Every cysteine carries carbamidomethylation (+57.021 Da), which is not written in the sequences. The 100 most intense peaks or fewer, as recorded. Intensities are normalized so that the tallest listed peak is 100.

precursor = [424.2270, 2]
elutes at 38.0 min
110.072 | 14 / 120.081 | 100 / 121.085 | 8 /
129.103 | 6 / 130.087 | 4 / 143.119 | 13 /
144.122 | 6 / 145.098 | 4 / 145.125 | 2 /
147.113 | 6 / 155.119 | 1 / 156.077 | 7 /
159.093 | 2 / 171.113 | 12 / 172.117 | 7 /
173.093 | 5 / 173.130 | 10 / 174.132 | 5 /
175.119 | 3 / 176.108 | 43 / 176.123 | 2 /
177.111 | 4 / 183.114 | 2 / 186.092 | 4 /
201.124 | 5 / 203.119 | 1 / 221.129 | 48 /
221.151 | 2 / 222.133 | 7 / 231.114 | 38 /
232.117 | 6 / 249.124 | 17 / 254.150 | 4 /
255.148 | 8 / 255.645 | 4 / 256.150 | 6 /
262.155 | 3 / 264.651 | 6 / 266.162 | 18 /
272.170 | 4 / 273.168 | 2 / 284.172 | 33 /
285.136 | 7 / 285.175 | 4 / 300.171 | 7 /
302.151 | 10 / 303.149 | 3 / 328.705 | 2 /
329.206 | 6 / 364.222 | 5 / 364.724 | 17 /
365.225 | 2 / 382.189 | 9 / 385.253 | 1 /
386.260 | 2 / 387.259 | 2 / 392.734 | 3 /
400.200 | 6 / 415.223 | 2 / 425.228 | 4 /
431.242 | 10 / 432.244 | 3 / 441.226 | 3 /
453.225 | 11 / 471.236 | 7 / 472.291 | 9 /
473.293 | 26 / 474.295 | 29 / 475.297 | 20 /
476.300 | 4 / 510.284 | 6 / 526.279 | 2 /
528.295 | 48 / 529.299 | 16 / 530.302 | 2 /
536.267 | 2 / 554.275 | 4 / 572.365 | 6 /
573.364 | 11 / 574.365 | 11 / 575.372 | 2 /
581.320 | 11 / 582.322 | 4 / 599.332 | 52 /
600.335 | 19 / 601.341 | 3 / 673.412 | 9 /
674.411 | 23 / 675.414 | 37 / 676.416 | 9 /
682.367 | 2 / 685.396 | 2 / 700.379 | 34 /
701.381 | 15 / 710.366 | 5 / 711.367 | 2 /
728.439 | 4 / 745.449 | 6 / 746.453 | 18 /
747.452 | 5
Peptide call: FTAPFHK
Assignment confidence: high, 99%
Modifications: none | Chemical formula: C42H58N10O9 | Precursor mass error: +0.7 ppm | From protein: Solute carrier family 53 member 1 (XPR1, Q9UBH6) | Location: 382-388 | Precursor neutral mass: 846.439 Da
Explained peaks: imm(H) at 110.07; imm(F) at 120.08; imm(F) isotope at 121.09; y1-H2O at 129.10; y1-NH3 at 130.09; internal-TA-CO at 145.10; y1 at 147.11; internal-TA at 173.09; a2 at 221.13; a2 isotope at 222.13; b2-H2O at 231.11; b2-H2O isotope at 232.12; b2 at 249.12; y4²⁺ at 264.65; y2-H2O at 266.16; y2 at 284.17; internal-FH at 285.14; y2 isotope at 285.18; y5²⁺ at 300.17; b3-H2O at 302.15; internal-PFH at 382.19; p-H2O²⁺ at 415.22; y3 at 431.24; y3 isotope at 432.24; internal-APFH at 453.23; y4-H2O at 510.28; y4 at 528.30; y4 isotope at 529.30; y4 2nd isotope at 530.30; y5 at 599.33; y5 isotope at 600.34; y5 2nd isotope at 601.34; y6-H2O at 682.37; y6 at 700.38; y6 isotope at 701.38

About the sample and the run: Taxon: Homo sapiens. Acquired with HCD fragmentation.